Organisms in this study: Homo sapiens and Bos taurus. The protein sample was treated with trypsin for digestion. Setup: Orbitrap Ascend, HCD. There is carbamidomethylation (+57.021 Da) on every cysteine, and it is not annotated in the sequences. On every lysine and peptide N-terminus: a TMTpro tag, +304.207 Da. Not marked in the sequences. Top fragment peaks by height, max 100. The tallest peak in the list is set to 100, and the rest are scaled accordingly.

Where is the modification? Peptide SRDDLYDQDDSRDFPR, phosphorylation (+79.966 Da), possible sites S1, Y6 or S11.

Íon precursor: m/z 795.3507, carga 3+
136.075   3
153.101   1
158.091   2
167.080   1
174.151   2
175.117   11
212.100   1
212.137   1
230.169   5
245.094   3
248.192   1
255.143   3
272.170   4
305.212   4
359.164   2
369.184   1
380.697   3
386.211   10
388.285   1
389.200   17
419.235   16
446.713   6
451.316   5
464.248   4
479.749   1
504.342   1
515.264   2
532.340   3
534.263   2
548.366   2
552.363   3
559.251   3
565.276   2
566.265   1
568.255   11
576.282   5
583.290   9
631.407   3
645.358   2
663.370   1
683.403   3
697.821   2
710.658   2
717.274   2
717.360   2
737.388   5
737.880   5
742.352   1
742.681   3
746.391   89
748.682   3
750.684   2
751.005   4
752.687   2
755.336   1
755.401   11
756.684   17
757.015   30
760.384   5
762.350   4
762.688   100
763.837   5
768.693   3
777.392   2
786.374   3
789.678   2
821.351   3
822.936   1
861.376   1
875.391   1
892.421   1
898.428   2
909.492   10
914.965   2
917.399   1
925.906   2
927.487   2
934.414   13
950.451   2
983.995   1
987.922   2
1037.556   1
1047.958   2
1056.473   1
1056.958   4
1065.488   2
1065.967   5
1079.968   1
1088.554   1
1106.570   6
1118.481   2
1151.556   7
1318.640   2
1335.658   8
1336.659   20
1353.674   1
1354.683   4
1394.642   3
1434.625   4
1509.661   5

Localization to S1 is in line with y12^2 at 763.837 and y13^2 at 821.351; localization to Y6 is not. Supporting ion data: y6^2 at 389.200, y7^2 at 446.713 and y9^2 at 568.255. Fit: S1, not S11. S1 bears the modification, and the peptide is S[+79.9663]RDDLYDQDDSRDFPR.

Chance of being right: 99%
Marked peaks:
  762.69 precursor-98^3
  389.20 y6^2
  419.24 y3
  934.41 b13-98^2
  175.12 y1
  568.26 y9^2
  1151.56 b7-98
  446.71 y7^2
  763.84 y12^2
  760.38 b4-98
  1509.66 b10-98
  576.28 b7-98^2
  305.21 intact tag
  272.17 y2
  1394.64 b9-98
  136.08 Imm-Y
  255.14 y2-17
  380.70 b4-98^2
  821.35 y13^2
  777.39 y6
  158.09 y1-17
  645.36 b3-98
  789.68 precursor-17^3
  359.16 int(DSR)
  534.26 y4
  697.82 b9-98^2
  1118.48 y9-17
  755.34 b10-98^2
  1056.47 b15-98^2
  892.42 y7
  875.39 y7-17